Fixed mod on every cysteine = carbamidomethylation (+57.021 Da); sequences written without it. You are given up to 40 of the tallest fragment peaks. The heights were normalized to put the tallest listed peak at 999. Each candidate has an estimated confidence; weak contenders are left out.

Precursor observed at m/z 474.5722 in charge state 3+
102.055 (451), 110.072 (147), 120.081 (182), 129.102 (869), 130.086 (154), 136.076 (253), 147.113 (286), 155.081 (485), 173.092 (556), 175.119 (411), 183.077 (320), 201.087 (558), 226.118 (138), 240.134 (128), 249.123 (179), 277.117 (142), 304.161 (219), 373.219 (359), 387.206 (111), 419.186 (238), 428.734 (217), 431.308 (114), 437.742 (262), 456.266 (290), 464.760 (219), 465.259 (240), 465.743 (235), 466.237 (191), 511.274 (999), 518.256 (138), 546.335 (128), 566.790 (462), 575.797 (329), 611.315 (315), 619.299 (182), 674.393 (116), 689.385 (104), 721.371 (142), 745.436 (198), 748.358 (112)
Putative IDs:
  EAAEFEAQDKKR	very high, 99%
PTMs: none; Chemical formula: C60H96N18O22; Precursor error: +0.1 ppm; Explained intensity: 56%; Bond coverage: 9 of 11; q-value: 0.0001; Measured neutral mass: 1420.695 Da
Annotation: 102.055: a1, 120.081: imm. F, 173.092: a2, 175.119: y1, 183.077: b2-H2O, 201.087: b2, 249.123: int. EF-CO, 277.117: int. EF, 373.219: y6^2, 428.734: y7-H2O^2, 431.308: y3, 437.742: y7^2, 511.274: y8^2, 546.335: y4, 566.790: y9-H2O^2, 575.797: y9^2, 611.315: y10^2, 674.393: y5, 745.436: y6

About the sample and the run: The proteins underwent trypsin digestion.